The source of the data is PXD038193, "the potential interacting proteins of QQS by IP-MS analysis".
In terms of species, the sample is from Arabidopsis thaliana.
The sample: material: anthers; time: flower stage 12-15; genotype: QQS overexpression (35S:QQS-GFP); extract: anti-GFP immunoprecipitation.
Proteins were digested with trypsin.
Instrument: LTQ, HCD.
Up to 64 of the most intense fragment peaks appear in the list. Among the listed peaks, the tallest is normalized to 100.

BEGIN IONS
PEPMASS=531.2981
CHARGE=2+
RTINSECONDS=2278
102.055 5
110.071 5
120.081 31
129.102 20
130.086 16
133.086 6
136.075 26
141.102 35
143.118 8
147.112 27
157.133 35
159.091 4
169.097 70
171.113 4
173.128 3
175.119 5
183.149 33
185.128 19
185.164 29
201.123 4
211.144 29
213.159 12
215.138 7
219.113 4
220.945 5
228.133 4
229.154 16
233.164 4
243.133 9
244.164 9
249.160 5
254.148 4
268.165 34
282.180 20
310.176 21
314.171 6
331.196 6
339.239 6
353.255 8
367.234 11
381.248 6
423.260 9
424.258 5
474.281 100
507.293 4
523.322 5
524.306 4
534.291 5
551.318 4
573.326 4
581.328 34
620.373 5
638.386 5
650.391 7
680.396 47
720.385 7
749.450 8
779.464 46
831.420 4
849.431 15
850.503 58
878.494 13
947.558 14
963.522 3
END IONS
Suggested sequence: VLEFLESPK (99%)
Mods: none
Calculated mass: 1060.5805 Da
Error: +1.1 ppm
Backbone bonds with an ion: 6 of 8
Precursor neutral mass: 1060.582 Da
Residues the ladder does not order: V1-L2, L5-E6
Fragment ions:
120.081  immonium F
185.164  a(2)
147.112  y(1)
129.102  y(1)-H2O
130.086  y(1)-NH3
849.431  y(7)
213.159  b(2)
244.164  y(2)
720.385  y(6)
331.196  y(3)
314.171  y(3)-NH3
102.055  immonium E
831.420  y(7)-H2O
573.326  y(5)
Apparently also in the isolation window: LPAVVGTLYK (2+, m/z 530.82): b(2) 211.144, b(3) 282.180, y(2) 310.176, b(4) 381.248, y(3) 423.260, y(4) 524.306, y(5) 581.328, b(7) 638.386, y(6) 680.396, y(7) 779.464, y(8) 850.503, y(9) 947.558